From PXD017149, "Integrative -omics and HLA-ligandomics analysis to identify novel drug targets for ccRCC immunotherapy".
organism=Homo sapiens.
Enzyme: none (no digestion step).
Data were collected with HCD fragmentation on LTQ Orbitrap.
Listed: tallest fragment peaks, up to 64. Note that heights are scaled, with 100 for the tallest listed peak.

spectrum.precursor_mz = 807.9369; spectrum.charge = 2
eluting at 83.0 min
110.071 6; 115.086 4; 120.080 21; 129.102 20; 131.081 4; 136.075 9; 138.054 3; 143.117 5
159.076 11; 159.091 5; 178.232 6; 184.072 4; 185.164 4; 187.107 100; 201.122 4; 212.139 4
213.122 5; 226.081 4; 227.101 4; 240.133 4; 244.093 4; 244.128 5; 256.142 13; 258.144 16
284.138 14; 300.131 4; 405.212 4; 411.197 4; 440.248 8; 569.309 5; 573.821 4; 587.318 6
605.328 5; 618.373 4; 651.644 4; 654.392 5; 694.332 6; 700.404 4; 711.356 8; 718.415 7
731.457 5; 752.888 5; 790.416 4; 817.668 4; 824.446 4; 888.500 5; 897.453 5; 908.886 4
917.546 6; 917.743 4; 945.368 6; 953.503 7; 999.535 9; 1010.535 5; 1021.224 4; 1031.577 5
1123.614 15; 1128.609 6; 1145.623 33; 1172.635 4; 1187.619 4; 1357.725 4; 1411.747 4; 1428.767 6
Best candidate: SAVFSLLKANNPWPA
Estimated confidence: 99%
Modifications: none
Chemical formula: C76H115N19O20
Error: +1.7 ppm
Backbone bonds with an ion: 10 of 14
From protein: Inhibin beta E chain (INHBE, P58166)
Position in protein: 296-310
Observed mass: 1613.859 Da
Peak labels: y2 +PA = 187.107 | y8 = 897.453 | y9 +L = 1010.535 | y10 +L = 1123.614 | y12 +FS = 1357.725 | b2 +SA = 159.076 | b3 +V = 258.144 | b4 +F = 405.212 | b6 +SL = 605.328 | b7 +L = 718.415 | b9 +KA = 917.546 | b10 +N = 1031.577 | b11 +N = 1145.623 | b13 +PW = 1428.767 | b3-18 = 240.133 | b6-18 = 587.318 | b7-18 = 700.404 | b11-17 = 1128.609 | b13-17 = 1411.747 | a2 = 131.081 | internal SL = 201.122 | internal PW-28 = 256.142 | internal PW = 284.138 | internal ANN = 300.131 | Imm-F = 120.080 | Imm-W = 159.091